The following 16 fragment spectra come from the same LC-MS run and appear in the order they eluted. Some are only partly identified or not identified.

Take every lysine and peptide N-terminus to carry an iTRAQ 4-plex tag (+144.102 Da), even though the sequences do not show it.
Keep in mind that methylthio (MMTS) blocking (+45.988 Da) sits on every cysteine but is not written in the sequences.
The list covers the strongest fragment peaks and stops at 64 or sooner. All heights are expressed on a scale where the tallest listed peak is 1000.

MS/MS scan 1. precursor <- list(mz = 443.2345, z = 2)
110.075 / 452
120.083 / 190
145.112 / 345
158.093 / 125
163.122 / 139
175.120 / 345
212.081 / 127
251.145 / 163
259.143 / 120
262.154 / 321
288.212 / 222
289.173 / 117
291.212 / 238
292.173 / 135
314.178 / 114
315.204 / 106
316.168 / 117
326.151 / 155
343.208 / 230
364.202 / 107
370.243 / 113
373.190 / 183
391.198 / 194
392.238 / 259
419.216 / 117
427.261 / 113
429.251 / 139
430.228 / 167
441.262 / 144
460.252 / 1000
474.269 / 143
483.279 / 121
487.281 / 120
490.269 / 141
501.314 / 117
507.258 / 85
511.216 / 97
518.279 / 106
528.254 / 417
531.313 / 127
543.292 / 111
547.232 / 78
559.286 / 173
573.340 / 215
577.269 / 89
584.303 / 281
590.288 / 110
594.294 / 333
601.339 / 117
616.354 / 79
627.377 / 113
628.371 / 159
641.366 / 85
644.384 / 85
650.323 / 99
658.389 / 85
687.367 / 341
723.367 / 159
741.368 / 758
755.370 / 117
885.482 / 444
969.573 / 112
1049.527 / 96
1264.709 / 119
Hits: unidentified

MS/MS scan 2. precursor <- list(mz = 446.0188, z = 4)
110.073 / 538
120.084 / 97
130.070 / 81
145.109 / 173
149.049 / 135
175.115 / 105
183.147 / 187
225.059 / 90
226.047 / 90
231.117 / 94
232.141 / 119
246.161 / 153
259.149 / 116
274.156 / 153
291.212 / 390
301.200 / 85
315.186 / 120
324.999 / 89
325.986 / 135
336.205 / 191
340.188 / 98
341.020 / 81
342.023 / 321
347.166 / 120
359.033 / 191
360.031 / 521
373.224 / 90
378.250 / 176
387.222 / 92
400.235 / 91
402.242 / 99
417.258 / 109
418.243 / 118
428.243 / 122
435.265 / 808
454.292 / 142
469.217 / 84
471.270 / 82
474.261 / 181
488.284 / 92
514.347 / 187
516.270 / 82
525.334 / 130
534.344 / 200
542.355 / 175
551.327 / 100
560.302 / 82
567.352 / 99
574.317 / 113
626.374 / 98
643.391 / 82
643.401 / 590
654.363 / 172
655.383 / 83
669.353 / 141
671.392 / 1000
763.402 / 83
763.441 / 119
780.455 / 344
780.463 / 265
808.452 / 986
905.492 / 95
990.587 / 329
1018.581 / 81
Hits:
- RLGAEHVVVTGNIK, 35%
- something unlisted, 65%
Identified fragments:
110.073 / 538 [imm H]
120.084 / 97 [?]
130.070 / 81 [?]
145.109 / 173 [intact tag]
149.049 / 135 [?]
175.115 / 105 [?]
183.147 / 187 [?]
225.059 / 90 [?]
226.047 / 90 [?]
231.117 / 94 [?]
232.141 / 119 [?]
246.161 / 153 [?]
259.149 / 116 [?]
274.156 / 153 [?]
291.212 / 390 [y1]
301.200 / 85 [?]
315.186 / 120 [?]
324.999 / 89 [?]
325.986 / 135 [?]
336.205 / 191 [b5^2]
340.188 / 98 [?]
341.020 / 81 [?]
342.023 / 321 [?]
347.166 / 120 [?]
359.033 / 191 [?]
360.031 / 521 [?]
373.224 / 90 [?]
378.250 / 176 [?]
387.222 / 92 [?]
400.235 / 91 [?]
402.242 / 99 [?]
417.258 / 109 [?]
418.243 / 118 [?]
428.243 / 122 [?]
435.265 / 808 [?]
454.292 / 142 [b3-NH3]
469.217 / 84 [?]
471.270 / 82 [?]
474.261 / 181 [?]
488.284 / 92 [?]
514.347 / 187 [?]
516.270 / 82 [?]
525.334 / 130 [b4-NH3]
534.344 / 200 [?]
542.355 / 175 [b4]
551.327 / 100 [?]
560.302 / 82 [?]
567.352 / 99 [?]
574.317 / 113 [?]
626.374 / 98 [?]
643.391 / 82 [?]
643.401 / 590 [a5]
654.363 / 172 [b5-NH3]
655.383 / 83 [?]
669.353 / 141 [?]
671.392 / 1000 [b5]
763.402 / 83 [?]
763.441 / 119 [?]
780.455 / 344 [a6]
780.463 / 265 [?]
808.452 / 986 [b6]
905.492 / 95 [?]
990.587 / 329 [?]
1018.581 / 81 [?]

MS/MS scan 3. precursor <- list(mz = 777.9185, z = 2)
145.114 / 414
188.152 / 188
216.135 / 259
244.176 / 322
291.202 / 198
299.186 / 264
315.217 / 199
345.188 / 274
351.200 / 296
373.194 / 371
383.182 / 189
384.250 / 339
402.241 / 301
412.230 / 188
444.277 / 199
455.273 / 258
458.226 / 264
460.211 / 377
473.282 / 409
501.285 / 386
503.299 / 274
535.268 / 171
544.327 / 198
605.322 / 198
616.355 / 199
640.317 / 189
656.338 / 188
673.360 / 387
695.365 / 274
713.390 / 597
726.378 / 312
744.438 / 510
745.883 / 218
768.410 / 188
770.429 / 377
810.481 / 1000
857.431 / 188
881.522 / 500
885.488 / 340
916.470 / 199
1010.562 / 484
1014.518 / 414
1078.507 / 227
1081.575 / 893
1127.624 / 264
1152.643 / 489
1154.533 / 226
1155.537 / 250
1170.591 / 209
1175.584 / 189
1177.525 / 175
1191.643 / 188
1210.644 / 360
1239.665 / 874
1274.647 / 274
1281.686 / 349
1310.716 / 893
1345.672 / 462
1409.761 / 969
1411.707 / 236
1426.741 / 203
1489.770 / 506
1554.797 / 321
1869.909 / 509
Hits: not identified
Seems to contain ions of: VASAAEAPVATLGPR/2 at m/z 777.42, with b2 315.217, b4 473.282, b6 673.360, y8 810.481, y9 881.522, y10 1010.562, y12 1152.643, y13 1239.665

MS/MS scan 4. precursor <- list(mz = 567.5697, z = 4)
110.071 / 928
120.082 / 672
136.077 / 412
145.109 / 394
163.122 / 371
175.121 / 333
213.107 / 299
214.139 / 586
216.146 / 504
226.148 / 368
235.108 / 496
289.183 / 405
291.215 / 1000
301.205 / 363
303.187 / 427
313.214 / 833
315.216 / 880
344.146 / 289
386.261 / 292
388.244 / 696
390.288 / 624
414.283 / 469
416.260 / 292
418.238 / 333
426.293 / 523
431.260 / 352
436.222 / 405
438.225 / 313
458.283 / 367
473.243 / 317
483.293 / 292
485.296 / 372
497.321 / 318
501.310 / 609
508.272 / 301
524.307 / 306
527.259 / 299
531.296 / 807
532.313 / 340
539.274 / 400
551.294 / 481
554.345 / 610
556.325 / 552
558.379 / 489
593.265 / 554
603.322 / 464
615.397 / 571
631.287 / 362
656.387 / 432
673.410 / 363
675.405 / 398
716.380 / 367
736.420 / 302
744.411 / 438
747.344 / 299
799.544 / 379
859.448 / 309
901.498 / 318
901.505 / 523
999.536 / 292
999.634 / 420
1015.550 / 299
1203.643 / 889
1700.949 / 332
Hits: no reliable match

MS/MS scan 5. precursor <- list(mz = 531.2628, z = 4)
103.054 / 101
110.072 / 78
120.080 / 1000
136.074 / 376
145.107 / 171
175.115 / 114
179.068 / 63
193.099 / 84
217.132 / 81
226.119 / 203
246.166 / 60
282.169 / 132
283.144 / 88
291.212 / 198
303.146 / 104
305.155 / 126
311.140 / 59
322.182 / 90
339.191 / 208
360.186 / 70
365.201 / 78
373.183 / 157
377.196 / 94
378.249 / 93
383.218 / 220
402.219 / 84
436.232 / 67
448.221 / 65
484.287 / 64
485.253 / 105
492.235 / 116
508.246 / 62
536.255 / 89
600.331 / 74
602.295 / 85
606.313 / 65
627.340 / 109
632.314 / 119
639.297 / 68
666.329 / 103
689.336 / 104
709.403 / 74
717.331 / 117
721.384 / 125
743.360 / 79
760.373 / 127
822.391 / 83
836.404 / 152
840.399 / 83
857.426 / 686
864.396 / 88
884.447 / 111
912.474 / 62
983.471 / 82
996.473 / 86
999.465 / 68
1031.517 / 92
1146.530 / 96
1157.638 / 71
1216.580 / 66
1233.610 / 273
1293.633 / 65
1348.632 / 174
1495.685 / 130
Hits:
- HTPFFNGYRPQFYFR with an M+1 precursor, 90%
Identified fragments:
103.054 / 101 [?]
110.072 / 78 [imm H]
120.080 / 1000 [imm F]
136.074 / 376 [imm Y]
145.107 / 171 [intact tag]
175.115 / 114 [y1]
179.068 / 63 [?]
193.099 / 84 [?]
217.132 / 81 [?]
226.119 / 203 [PQ internal]
246.166 / 60 [?]
282.169 / 132 [b1]
283.144 / 88 [FY-CO internal]
291.212 / 198 [?]
303.146 / 104 [?]
305.155 / 126 [y2-NH3]
311.140 / 59 [FY internal]
322.182 / 90 [y2]
339.191 / 208 [?]
360.186 / 70 [?]
365.201 / 78 [b2-H2O]
373.183 / 157 [PQF internal]
377.196 / 94 [?]
378.249 / 93 [?]
383.218 / 220 [b2]
402.219 / 84 [?]
436.232 / 67 [?]
448.221 / 65 [?]
484.287 / 64 [?]
485.253 / 105 [y3]
492.235 / 116 [?]
508.246 / 62 [?]
536.255 / 89 [?]
600.331 / 74 [?]
602.295 / 85 [?]
606.313 / 65 [?]
627.340 / 109 [b4]
632.314 / 119 [y4]
639.297 / 68 [?]
666.329 / 103 [?]
689.336 / 104 [?]
709.403 / 74 [?]
717.331 / 117 [?]
721.384 / 125 [?]
743.360 / 79 [y5-NH3]
760.373 / 127 [y5]
822.391 / 83 [?]
836.404 / 152 [?]
840.399 / 83 [y6-NH3]
857.426 / 686 [y6]
864.396 / 88 [?]
884.447 / 111 [?]
912.474 / 62 [?]
983.471 / 82 [?]
996.473 / 86 [?]
999.465 / 68 [?]
1031.517 / 92 [?]
1146.530 / 96 [?]
1157.638 / 71 [?]
1216.580 / 66 [y9-NH3]
1233.610 / 273 [y9]
1293.633 / 65 [?]
1348.632 / 174 [?]
1495.685 / 130 [?]

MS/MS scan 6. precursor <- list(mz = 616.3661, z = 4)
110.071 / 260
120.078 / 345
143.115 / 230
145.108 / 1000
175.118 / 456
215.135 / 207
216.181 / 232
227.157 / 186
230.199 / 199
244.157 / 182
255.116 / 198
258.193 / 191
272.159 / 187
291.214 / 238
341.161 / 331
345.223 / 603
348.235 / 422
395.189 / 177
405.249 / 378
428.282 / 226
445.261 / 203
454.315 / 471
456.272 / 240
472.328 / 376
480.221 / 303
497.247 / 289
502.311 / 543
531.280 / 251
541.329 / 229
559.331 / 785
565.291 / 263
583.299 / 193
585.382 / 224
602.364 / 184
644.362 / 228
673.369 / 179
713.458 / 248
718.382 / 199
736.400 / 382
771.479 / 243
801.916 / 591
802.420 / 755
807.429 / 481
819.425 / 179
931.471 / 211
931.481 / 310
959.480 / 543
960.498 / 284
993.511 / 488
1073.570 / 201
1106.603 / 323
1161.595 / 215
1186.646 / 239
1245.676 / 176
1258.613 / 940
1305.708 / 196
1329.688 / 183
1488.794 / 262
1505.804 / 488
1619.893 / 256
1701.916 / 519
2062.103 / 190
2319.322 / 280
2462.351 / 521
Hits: unidentified

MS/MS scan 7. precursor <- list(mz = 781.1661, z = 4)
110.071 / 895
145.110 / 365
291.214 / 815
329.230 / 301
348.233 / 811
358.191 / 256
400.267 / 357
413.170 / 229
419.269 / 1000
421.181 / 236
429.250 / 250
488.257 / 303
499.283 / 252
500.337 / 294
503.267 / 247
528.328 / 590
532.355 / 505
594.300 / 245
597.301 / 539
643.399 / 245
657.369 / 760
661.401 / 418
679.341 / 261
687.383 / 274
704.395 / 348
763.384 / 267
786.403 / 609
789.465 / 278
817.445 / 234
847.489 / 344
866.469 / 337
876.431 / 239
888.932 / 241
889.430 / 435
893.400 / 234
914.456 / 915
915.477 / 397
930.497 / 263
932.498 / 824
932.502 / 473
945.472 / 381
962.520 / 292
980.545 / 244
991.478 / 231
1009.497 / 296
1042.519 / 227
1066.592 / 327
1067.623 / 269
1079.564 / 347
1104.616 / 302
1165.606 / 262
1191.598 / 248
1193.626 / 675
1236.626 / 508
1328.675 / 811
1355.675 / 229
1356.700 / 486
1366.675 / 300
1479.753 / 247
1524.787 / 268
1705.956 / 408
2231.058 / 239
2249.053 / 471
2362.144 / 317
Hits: no reliable match

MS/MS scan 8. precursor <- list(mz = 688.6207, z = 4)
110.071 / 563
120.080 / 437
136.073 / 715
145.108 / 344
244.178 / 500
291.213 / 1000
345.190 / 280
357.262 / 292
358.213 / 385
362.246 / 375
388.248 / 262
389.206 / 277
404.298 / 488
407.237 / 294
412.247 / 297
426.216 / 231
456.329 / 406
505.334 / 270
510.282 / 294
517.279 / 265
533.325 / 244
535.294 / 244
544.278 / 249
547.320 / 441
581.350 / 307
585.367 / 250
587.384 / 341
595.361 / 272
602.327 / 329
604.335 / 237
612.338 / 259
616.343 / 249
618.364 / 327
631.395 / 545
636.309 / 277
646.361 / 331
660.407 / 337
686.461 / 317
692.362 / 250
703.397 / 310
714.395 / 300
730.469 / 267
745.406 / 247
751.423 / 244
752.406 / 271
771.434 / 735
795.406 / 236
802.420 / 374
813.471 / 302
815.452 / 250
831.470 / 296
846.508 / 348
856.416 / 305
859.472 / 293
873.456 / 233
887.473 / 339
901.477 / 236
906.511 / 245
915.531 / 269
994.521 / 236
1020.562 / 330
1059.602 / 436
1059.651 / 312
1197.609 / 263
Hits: no peptide assigned

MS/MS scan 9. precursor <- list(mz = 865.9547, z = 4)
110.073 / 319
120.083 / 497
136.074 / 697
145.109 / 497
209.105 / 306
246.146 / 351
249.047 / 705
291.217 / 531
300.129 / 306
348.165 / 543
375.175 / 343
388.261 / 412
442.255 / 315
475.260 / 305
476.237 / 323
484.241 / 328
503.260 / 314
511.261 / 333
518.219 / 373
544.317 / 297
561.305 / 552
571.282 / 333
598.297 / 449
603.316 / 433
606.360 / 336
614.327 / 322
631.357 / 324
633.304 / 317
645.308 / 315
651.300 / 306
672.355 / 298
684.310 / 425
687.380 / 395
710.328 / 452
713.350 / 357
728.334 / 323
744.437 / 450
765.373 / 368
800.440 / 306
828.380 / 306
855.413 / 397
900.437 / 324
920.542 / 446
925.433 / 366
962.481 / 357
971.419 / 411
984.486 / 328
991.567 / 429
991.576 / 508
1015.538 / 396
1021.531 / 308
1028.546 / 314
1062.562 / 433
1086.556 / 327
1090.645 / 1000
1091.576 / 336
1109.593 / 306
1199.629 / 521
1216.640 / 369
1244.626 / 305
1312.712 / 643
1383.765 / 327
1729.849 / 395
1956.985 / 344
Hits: no reliable match

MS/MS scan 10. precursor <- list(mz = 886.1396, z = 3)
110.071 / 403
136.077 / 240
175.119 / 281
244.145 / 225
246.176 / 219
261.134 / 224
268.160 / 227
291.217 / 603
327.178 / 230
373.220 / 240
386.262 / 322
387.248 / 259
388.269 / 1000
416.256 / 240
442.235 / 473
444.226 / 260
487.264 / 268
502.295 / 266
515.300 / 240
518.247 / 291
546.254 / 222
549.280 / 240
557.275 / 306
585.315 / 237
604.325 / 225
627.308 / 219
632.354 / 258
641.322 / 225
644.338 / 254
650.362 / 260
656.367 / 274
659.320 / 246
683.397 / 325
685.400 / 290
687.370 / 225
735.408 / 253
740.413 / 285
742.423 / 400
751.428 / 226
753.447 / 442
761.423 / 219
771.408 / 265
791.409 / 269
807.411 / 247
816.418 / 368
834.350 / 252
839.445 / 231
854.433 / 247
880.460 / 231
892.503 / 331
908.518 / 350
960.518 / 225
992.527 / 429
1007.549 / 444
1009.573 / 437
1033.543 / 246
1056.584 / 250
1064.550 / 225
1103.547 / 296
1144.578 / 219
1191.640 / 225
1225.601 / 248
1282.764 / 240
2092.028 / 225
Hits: no confident match

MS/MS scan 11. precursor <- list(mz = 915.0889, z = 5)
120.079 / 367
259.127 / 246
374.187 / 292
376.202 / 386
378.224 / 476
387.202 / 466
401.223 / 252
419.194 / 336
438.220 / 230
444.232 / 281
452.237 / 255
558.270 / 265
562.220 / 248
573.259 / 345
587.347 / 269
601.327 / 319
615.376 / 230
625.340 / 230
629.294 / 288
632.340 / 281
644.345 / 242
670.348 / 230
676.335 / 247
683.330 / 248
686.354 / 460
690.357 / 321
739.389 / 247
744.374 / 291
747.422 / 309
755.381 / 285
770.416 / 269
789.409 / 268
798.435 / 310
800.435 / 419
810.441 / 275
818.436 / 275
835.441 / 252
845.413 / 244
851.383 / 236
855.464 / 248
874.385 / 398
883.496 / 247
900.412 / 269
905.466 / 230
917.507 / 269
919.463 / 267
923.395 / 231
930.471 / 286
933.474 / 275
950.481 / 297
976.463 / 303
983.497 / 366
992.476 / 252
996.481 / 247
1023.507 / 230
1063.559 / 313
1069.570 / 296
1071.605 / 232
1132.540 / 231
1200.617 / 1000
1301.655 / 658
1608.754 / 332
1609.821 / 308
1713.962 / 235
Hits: no peptide assigned

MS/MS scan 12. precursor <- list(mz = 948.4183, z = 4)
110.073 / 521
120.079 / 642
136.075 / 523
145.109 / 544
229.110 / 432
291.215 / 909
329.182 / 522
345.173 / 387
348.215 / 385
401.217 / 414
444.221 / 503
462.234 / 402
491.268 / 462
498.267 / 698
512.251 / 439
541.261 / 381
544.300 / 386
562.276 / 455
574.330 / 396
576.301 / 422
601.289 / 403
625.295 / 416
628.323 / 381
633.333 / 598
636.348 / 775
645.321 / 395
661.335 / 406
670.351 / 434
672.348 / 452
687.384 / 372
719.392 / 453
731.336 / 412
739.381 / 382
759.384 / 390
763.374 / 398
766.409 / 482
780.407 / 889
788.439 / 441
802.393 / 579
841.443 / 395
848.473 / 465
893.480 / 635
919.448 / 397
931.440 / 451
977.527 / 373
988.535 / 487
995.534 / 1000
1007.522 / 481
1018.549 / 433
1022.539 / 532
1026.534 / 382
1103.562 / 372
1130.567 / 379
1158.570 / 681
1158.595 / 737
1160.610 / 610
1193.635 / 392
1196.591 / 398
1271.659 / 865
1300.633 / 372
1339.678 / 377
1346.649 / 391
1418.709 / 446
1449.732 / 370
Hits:
- LYALPEM[+15.9949]TDEEGM[+15.9949]EVAHLEGEFAELGGYAAESR, 55%
- something unlisted, 45%
Identified fragments:
110.073 / 521 [imm H]
120.079 / 642 [imm F]
136.075 / 523 [imm Y]
145.109 / 544 [intact tag]
229.110 / 432 [?]
291.215 / 909 [?]
329.182 / 522 [?]
345.173 / 387 [?]
348.215 / 385 [?]
401.217 / 414 [?]
444.221 / 503 [y4-H2O]
462.234 / 402 [y4]
491.268 / 462 [?]
498.267 / 698 [?]
512.251 / 439 [?]
541.261 / 381 [?]
544.300 / 386 [?]
562.276 / 455 [y11^2]
574.330 / 396 [?]
576.301 / 422 [?]
601.289 / 403 [?]
625.295 / 416 [?]
628.323 / 381 [?]
633.333 / 598 [?]
636.348 / 775 [?]
645.321 / 395 [?]
661.335 / 406 [?]
670.351 / 434 [?]
672.348 / 452 [?]
687.384 / 372 [?]
719.392 / 453 [?]
731.336 / 412 [?]
739.381 / 382 [?]
759.384 / 390 [?]
763.374 / 398 [?]
766.409 / 482 [?]
780.407 / 889 [?]
788.439 / 441 [?]
802.393 / 579 [?]
841.443 / 395 [?]
848.473 / 465 [?]
893.480 / 635 [?]
919.448 / 397 [?]
931.440 / 451 [?]
977.527 / 373 [?]
988.535 / 487 [?]
995.534 / 1000 [?]
1007.522 / 481 [?]
1018.549 / 433 [?]
1022.539 / 532 [?]
1026.534 / 382 [?]
1103.562 / 372 [?]
1130.567 / 379 [?]
1158.570 / 681 [?]
1158.595 / 737 [?]
1160.610 / 610 [?]
1193.635 / 392 [?]
1196.591 / 398 [?]
1271.659 / 865 [?]
1300.633 / 372 [?]
1339.678 / 377 [?]
1346.649 / 391 [?]
1418.709 / 446 [?]
1449.732 / 370 [?]

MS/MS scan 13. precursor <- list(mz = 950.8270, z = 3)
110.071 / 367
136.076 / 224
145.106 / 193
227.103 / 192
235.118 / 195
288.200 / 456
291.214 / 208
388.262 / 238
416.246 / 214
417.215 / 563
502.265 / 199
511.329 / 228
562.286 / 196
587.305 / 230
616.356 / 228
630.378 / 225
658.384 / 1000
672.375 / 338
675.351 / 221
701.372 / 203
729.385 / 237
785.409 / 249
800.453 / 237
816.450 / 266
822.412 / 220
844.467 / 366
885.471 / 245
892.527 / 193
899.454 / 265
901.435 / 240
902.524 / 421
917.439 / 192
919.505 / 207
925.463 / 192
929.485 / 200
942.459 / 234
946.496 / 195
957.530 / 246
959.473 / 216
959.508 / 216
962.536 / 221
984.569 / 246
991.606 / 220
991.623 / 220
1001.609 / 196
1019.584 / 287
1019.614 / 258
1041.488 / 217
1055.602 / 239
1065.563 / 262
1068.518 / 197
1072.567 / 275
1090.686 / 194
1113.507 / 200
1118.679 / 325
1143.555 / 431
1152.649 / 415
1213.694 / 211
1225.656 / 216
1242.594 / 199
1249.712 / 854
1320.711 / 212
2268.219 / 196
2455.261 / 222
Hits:
- LASLEWLDAEEEAPPAALQLVGDLR, 90%
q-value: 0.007
Taxon: Acidithiobacillus ferrooxidans
Identified fragments:
110.071 / 367 [?]
136.076 / 224 [?]
145.106 / 193 [intact tag]
227.103 / 192 [?]
235.118 / 195 [?]
288.200 / 456 [y2]
291.214 / 208 [?]
388.262 / 238 [a3]
416.246 / 214 [?]
417.215 / 563 [?]
502.265 / 199 [?]
511.329 / 228 [b4-H2O]
562.286 / 196 [?]
587.305 / 230 [?]
616.356 / 228 [y12-H2O^2]
630.378 / 225 [?]
658.384 / 1000 [b5]
672.375 / 338 [?]
675.351 / 221 [?]
701.372 / 203 [?]
729.385 / 237 [?]
785.409 / 249 [?]
800.453 / 237 [y7]
816.450 / 266 [?]
822.412 / 220 [?]
844.467 / 366 [b6]
885.471 / 245 [?]
892.527 / 193 [?]
899.454 / 265 [?]
901.435 / 240 [?]
902.524 / 421 [?]
917.439 / 192 [?]
919.505 / 207 [?]
925.463 / 192 [?]
929.485 / 200 [?]
942.459 / 234 [?]
946.496 / 195 [?]
957.530 / 246 [b7]
959.473 / 216 [?]
959.508 / 216 [?]
962.536 / 221 [?]
984.569 / 246 [y9]
991.606 / 220 [?]
991.623 / 220 [?]
1001.609 / 196 [?]
1019.584 / 287 [?]
1019.614 / 258 [?]
1041.488 / 217 [?]
1055.602 / 239 [y10]
1065.563 / 262 [?]
1068.518 / 197 [?]
1072.567 / 275 [b8]
1090.686 / 194 [?]
1113.507 / 200 [?]
1118.679 / 325 [?]
1143.555 / 431 [?]
1152.649 / 415 [y11]
1213.694 / 211 [?]
1225.656 / 216 [?]
1242.594 / 199 [?]
1249.712 / 854 [y12]
1320.711 / 212 [?]
2268.219 / 196 [?]
2455.261 / 222 [?]

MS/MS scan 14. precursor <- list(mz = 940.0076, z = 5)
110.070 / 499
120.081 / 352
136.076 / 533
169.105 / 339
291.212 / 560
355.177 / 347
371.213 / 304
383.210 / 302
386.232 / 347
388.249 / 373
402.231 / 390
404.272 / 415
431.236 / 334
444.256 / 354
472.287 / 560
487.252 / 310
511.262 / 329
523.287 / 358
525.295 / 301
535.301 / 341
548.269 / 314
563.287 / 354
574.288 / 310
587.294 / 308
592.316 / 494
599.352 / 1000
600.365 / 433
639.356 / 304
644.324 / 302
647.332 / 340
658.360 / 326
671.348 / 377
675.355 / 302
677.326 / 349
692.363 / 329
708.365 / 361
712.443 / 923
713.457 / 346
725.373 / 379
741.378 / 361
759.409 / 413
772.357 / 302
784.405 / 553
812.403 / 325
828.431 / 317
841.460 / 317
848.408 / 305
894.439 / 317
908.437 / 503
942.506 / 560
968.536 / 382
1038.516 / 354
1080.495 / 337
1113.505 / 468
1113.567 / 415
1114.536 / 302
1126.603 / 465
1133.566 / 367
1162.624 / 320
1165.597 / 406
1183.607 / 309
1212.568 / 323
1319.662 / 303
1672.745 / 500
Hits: no confident match

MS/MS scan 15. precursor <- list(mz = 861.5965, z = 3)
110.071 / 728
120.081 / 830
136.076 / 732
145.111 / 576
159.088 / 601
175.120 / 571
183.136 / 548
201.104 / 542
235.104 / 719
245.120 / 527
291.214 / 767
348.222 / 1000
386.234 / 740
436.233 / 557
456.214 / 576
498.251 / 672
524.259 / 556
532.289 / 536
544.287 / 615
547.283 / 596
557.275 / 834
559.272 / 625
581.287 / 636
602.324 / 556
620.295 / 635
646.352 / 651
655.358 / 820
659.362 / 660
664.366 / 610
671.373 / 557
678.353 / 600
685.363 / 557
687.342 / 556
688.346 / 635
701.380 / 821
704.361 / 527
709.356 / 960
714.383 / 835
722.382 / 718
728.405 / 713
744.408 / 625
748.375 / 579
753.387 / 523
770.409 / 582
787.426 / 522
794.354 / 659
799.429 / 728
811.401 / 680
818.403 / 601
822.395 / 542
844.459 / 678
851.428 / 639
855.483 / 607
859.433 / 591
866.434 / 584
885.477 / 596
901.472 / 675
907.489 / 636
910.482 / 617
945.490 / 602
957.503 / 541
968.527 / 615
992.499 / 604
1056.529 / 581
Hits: no peptide assigned

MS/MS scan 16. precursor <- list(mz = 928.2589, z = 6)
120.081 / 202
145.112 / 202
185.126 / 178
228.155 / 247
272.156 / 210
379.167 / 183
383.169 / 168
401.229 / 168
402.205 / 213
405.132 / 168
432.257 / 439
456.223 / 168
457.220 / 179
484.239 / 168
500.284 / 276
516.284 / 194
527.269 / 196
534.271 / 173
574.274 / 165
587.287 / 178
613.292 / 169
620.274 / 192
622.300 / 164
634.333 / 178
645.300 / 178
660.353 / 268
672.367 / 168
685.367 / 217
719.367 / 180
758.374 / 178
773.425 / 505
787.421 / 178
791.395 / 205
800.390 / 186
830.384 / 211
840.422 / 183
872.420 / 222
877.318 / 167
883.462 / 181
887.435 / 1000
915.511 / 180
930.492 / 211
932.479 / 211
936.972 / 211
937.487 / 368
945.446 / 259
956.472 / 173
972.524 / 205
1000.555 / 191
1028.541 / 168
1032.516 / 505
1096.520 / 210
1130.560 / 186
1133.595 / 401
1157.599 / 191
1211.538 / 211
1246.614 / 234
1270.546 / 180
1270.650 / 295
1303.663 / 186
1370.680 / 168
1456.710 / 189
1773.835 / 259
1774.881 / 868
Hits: unassigned

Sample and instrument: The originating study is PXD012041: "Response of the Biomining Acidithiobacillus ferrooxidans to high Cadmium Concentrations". Sample origin: Acidithiobacillus ferrooxidans ATCC 53993. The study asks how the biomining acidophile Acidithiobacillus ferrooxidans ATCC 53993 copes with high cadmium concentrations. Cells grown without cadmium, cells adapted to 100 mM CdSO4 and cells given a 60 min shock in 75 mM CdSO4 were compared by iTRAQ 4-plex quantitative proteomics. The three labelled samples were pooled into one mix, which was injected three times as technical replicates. Sample details: strain: ATCC 53993; material: cells; itraq mix: control (114), adapted to 100 mM CdSO4 (115), 60 min shock in 75 mM CdSO4 (116). Peptides were produced with trypsin as the protease. MS instrument: TripleTOF 5600.